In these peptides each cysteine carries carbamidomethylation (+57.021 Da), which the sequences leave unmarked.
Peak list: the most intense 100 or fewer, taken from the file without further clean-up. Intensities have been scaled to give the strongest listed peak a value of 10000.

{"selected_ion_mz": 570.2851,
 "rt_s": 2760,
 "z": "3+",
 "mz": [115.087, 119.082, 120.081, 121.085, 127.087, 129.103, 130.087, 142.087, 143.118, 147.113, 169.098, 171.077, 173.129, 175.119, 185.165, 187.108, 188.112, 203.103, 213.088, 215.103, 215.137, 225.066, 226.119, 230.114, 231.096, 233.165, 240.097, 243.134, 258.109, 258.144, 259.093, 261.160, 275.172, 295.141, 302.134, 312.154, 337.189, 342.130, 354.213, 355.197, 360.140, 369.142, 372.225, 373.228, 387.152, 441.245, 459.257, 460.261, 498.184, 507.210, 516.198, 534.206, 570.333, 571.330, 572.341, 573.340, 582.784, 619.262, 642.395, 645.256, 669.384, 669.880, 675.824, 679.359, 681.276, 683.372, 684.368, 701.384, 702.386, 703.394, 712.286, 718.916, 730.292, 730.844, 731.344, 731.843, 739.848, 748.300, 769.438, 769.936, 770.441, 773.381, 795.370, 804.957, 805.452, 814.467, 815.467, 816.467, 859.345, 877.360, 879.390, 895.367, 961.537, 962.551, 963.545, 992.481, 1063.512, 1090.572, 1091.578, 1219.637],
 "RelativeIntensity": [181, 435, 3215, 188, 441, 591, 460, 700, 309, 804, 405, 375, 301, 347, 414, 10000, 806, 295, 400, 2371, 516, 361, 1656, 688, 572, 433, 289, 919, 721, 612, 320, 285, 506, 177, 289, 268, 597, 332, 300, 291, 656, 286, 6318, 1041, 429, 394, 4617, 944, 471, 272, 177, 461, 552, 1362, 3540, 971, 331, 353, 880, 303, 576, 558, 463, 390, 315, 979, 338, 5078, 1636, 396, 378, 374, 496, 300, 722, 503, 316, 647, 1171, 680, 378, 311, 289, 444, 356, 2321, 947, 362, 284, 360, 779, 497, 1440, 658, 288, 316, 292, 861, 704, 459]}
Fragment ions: F immonium (120.081) | F immonium M+1 (121.085) | y1-18 (129.103) | y1-17 (130.087) | y1 (147.113) | a2 (187.108) | a2 M+1 (188.112) | internal-TE-28 (203.103) | internal-TE-18 (213.088) | b2 (215.103) | internal-PQ (226.119) | internal-TE (231.096) | internal-FL-28 (233.165) | internal-LE (243.134) | y2-17 (258.144) | internal-EE (259.093) | internal-FL (261.160) | y2 (275.172) | b3 (302.134) | internal-TEE-18 (342.130) | y3-18 (354.213) | y3-17 (355.197) | internal-TEE (360.140) | y3 (372.225) | y3 M+1 (373.228) | y4-18 (441.245) | y4 (459.257) | y4 M+1 (460.261) | internal-TEEF (507.210) | y5 (572.341) | y5 M+1 (573.340) | b6 (619.262) | y6-18 (683.372) | y6 (701.384) | y6 M+1 (702.386) | y6 M+2 (703.394) | b7-18 (730.292) | b7 (748.300) | y7 (814.467) | y7 M+1 (815.467) | y7 M+2 (816.467) | b8-18 (877.360) | b8 (895.367) | y8 (961.537) | y9 (1090.572) | y9 M+1 (1091.578)
Likeliest peptide: DVSSTEEFLELSPQK
Est. probability: 90%
Mods: none
Chemical formula: C74H117N17O29
Theoretical neutral mass: 1707.8203 Da
Error: +7.7 ppm
Intensity explained: 71%
From protein: Gigaxonin (GAN, Q9H2C0)
Location: 163-177
Protein's organism: Homo sapiens
Neutral mass: 1707.833 Da
Order not shown by the fragments: D1-V2, S4-E6

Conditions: The sample was prepared from Homo sapiens. The digest was prepared with trypsin. Fragmentation method: HCD.